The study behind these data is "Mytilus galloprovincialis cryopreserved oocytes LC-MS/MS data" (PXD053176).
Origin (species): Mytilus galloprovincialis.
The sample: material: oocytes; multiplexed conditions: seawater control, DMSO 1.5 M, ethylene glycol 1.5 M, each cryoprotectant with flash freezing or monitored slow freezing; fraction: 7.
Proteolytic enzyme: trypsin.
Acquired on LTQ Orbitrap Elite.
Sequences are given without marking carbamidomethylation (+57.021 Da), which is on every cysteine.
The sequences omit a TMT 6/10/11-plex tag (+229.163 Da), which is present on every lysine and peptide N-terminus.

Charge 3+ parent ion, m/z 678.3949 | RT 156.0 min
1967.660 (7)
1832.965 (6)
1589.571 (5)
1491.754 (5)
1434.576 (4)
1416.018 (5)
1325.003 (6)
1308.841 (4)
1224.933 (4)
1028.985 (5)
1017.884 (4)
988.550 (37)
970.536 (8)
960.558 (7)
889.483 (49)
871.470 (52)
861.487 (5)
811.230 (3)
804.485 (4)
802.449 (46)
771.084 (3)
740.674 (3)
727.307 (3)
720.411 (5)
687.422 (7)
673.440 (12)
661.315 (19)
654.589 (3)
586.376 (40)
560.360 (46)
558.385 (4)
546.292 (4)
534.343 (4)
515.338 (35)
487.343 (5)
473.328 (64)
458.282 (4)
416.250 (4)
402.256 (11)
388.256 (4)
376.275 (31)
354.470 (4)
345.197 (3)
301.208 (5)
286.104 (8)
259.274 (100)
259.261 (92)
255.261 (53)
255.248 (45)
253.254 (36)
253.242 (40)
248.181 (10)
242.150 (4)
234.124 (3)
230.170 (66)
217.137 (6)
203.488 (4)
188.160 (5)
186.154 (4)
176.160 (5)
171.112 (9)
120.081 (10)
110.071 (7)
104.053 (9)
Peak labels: imm(M) (104.053); int IG (171.112); intact tag (230.170); int IGA (242.150); b1 (301.208); y1 (376.275); b2 (402.256); y2 (473.328); a3 (487.343); b3 (515.338); a4 (558.385); y3 (560.360); b4 (586.376); y4 (673.440); b5 (687.422); b6 (802.449); y5 (804.485); a7 (861.487); b7-H2O (871.470); b7 (889.483); a8 (960.558); b8-H2O (970.536); b8 (988.550)
Suggested sequence: ATLATDSVIGAMISPK
Confidence: confident, 99%
Calculated mass: 2032.1644 Da | Error: -0.8 ppm | Cleavages seen: 13 of 15 | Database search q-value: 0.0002 | Precursor neutral mass: 2032.163 Da | Stretches of unproven order: I9-A11